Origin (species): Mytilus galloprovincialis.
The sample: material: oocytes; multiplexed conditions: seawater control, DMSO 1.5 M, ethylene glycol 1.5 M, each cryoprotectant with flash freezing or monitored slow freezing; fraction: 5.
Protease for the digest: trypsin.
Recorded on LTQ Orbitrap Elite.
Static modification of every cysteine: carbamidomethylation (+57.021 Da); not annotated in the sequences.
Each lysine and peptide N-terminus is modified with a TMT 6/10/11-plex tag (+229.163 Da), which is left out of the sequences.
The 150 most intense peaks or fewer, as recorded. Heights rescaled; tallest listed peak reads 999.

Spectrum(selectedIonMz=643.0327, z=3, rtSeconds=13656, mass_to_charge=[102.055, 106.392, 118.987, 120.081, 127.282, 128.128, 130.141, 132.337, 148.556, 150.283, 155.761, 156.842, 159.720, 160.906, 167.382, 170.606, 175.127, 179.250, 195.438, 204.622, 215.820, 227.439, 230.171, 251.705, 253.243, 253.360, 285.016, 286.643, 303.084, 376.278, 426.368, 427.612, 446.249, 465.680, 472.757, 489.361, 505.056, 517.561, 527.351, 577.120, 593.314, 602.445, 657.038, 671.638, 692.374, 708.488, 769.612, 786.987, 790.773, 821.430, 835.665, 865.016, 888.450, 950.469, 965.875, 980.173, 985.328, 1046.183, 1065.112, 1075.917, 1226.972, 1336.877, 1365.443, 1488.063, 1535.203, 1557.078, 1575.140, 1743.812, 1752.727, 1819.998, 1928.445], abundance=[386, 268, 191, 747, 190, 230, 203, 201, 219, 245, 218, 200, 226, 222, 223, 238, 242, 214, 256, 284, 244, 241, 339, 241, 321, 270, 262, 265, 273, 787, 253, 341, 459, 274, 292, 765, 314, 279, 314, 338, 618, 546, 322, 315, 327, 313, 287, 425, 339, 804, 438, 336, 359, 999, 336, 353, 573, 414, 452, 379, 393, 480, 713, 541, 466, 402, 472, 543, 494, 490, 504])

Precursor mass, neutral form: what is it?
The value is 1926.076 Da, the product of (m/z − 1.00728) and 3.

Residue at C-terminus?
Lysine [K].

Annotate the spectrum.
376.278: y1 +K
489.361: y2 +I
602.445: y3 +L
446.249: b2 +TD
593.314: b3 +F
692.374: b4 +V
821.430: b5 +E
950.469: b6 +E
102.055: imm. E
120.081: imm. F
230.171: whole tag
128.128: reporter
130.141: reporter

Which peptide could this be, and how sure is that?
1. TDFVEEVFELIK	0.99

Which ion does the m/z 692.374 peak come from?
m/z 692.374 is assigned as b4, that is, the first 4 residues (TDFV), charge 1+.

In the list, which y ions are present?
y1, y2 and y3.

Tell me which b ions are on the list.
b2, b3, b4, b5 and b6.